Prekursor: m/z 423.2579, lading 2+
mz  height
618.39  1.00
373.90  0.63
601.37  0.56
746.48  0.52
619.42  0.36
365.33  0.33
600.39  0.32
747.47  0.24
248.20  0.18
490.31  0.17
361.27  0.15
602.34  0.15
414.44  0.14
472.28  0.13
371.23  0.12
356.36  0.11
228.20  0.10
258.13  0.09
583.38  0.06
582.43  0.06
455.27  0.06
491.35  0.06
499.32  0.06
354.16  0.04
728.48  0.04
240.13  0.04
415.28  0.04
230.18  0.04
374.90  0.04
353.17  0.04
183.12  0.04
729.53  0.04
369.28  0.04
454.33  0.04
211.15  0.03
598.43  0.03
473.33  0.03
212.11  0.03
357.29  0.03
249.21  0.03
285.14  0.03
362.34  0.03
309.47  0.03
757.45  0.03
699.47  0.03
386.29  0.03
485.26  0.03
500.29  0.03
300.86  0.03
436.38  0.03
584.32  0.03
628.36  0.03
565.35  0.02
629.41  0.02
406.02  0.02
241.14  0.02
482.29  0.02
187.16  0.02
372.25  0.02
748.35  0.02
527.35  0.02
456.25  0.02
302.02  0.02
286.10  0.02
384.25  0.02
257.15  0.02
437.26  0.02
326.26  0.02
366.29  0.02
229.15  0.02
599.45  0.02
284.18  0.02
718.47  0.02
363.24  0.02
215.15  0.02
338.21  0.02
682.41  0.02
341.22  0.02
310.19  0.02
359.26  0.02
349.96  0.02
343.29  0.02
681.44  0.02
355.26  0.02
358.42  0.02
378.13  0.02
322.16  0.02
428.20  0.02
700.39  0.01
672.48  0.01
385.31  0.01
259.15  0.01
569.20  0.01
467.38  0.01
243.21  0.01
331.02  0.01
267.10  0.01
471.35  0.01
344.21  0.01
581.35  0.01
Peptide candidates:
1) VKQELTK 0.99
Modified residues: none
Chemical formula: C37H68N10O12
Calculated monoisotopic mass: 844.5018 Da
Matched intensity: 64%
Backbone bonds with an ion: 6 of 6
Neutral mass: 844.501 Da
Order taken from the database: none
Peak identities: 248.20: y2; 361.27: y3; 490.31: y4; 618.39: y5; 746.48: y6; 373.90: y6^2+; 228.20: b2; 356.36: b3; 485.26: b4; 598.43: b5; 699.47: b6; 230.18: y2-H2O; 472.28: y4-H2O; 601.37: y5-NH3; 728.48: y6-H2O; 211.15: b2-NH3; 414.44: precursor-H2O^2+; 357.29: b3 isotope; 362.34: y3 isotope; 491.35: y4 isotope; 602.34: y5-NH3 isotope; 619.42: y5 isotope; 700.39: b6 isotope; 747.47: y6 isotope

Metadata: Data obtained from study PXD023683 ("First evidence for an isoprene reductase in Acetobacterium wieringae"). Recorded for this sample: organism: enrichment culture (Acetobacterium wieringae and Comamonas sp.); material: cells; medium: H2/bicarbonate minimal medium; treatment: isoprene; time: 10 days. Peptides were generated by digestion with trypsin. Fragmentation was carried out by HCD, with Orbitrap Fusion Lumos as the instrument. Fragments were measured at unit resolution, so match them within 0.5 m/z.